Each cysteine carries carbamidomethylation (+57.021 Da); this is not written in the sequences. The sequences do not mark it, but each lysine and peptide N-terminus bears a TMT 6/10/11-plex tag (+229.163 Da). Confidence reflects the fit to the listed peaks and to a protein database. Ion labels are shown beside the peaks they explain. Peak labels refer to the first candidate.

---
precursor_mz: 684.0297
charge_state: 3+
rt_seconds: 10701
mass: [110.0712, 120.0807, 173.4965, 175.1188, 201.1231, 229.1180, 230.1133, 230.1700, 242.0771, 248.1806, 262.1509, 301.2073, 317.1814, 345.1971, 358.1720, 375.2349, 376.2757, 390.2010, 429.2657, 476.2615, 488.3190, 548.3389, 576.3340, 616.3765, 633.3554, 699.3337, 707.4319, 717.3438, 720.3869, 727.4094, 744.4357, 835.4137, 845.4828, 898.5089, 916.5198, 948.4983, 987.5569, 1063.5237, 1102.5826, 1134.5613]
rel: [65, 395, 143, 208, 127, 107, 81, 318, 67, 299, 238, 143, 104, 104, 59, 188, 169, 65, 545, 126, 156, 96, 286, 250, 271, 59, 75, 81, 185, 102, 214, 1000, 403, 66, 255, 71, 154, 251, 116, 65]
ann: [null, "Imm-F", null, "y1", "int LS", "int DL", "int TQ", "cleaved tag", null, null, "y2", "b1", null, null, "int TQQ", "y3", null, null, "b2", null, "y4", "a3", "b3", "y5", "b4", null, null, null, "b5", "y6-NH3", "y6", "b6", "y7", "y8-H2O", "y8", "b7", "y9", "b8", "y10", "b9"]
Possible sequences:
1) AQFGSDLDAATQQLLSR 0.99
Error: -1.0 ppm
Share of listed intensity explained: 82%
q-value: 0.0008
Observed mass: 2049.067 Da
Cleavage: one end was not made by the enzyme

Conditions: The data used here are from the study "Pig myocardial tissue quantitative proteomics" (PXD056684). Source organism: Sus scrofa domesticus. The study asks how low cumulative doses of doxorubicin affect the myocardium of pigs with pre-existing left ventricular pressure overload from aortic banding. Sixteen pigs were split into control, doxorubicin, banding and banding plus doxorubicin groups, and the heart tissue was analysed by TMT10plex quantitative proteomics, with groups mixed within each multiplex run. The sample: strain: Large White; material: myocardial tissue. Digestion protease: trypsin. Instrument: Orbitrap Fusion (fragmentation by HCD).